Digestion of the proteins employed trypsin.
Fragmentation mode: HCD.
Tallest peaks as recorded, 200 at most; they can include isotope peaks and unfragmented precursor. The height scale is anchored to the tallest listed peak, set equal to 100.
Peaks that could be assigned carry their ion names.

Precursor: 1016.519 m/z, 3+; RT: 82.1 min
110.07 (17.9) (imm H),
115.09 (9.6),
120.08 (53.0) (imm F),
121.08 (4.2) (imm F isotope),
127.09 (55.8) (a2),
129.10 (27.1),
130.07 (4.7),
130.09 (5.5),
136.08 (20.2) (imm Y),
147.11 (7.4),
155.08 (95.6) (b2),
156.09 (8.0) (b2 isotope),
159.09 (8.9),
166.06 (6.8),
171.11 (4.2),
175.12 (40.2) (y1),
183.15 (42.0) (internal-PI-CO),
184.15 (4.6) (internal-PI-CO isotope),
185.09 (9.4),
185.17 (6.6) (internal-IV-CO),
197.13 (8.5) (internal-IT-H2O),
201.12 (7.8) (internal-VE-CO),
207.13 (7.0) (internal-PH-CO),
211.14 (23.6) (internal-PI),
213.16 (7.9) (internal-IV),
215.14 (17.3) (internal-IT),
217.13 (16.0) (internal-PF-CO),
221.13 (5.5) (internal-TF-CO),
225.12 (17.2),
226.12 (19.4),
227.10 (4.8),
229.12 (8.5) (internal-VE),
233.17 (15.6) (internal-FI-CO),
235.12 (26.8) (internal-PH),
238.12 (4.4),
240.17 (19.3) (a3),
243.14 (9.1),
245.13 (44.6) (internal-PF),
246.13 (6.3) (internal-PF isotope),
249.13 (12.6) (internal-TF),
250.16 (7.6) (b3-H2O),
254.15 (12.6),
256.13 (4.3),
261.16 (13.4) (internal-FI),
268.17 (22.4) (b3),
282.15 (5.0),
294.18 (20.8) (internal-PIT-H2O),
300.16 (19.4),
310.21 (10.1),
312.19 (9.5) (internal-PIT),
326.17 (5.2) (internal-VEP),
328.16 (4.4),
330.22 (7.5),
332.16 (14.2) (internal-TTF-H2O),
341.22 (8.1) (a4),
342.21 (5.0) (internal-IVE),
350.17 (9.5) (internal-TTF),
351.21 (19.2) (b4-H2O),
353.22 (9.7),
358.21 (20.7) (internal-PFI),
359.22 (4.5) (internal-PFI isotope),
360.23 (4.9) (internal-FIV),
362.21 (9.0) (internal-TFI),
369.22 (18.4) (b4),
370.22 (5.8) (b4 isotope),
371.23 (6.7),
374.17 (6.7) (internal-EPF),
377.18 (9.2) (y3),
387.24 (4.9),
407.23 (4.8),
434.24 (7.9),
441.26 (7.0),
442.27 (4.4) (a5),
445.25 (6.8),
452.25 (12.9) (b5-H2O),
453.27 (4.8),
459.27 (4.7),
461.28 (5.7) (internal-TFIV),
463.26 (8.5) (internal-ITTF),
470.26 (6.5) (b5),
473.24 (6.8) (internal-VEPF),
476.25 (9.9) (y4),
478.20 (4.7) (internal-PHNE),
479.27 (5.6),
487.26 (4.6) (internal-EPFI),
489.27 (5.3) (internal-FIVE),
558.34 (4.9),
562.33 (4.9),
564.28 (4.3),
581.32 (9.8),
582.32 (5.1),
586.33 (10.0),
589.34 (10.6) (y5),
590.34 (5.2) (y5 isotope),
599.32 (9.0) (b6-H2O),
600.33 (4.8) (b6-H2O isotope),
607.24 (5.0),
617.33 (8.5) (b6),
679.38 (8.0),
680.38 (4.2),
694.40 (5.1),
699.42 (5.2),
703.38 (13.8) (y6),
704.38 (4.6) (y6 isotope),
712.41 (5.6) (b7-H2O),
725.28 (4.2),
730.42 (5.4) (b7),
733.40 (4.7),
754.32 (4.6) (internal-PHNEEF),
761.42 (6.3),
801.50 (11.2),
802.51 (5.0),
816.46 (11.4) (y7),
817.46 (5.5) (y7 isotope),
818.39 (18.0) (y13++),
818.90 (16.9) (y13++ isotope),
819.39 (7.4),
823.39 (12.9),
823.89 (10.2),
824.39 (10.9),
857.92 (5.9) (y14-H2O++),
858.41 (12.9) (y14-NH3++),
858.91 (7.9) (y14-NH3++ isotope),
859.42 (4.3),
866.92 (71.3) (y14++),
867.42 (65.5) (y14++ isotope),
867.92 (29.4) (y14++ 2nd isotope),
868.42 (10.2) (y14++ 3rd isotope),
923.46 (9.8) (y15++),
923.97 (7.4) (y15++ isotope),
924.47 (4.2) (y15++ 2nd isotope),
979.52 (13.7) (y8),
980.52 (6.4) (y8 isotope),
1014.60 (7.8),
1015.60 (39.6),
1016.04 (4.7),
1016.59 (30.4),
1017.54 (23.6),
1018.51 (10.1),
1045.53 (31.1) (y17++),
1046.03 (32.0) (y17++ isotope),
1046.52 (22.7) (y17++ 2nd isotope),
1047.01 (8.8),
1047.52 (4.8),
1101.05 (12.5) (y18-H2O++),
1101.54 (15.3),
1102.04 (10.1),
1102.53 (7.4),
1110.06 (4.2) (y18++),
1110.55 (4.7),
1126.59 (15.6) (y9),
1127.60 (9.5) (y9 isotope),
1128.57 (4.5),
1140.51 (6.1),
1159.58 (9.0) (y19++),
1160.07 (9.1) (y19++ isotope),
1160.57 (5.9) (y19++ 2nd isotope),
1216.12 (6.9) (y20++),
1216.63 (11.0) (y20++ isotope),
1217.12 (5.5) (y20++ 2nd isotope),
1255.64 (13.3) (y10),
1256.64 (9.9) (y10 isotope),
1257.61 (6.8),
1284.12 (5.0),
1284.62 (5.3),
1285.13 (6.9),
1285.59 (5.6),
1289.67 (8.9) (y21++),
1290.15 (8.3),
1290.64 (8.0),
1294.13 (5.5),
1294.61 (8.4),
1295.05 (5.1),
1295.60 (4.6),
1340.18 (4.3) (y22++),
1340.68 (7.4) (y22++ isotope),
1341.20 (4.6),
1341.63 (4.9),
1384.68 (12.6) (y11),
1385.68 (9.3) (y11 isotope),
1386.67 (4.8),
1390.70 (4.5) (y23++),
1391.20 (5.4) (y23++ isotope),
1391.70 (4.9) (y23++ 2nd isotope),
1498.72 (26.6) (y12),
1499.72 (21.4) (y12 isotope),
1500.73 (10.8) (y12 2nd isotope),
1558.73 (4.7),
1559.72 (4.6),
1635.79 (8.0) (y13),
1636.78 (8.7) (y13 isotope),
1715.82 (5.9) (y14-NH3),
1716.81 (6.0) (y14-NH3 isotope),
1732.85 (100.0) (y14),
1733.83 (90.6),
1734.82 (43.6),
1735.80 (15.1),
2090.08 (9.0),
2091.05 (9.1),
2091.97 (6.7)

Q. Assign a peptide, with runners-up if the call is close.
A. GPITTFIVEPFIPHNEEFYLNIVSDR
Chance of being right: 99%

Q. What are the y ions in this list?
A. y1, y3, y4, y5, y6, y7, y8, y9, y10, y11, y12, y13, y14, y15, y17, y18, y19, y20, y21, y22 and y23.

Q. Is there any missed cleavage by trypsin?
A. Zero.

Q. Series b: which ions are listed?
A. b2, b3, b4, b5, b6 and b7.

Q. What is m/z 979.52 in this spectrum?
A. You are looking at y8 at m/z 979.52, which corresponds to the last 8 residues (YLNIVSDR), charge 1+.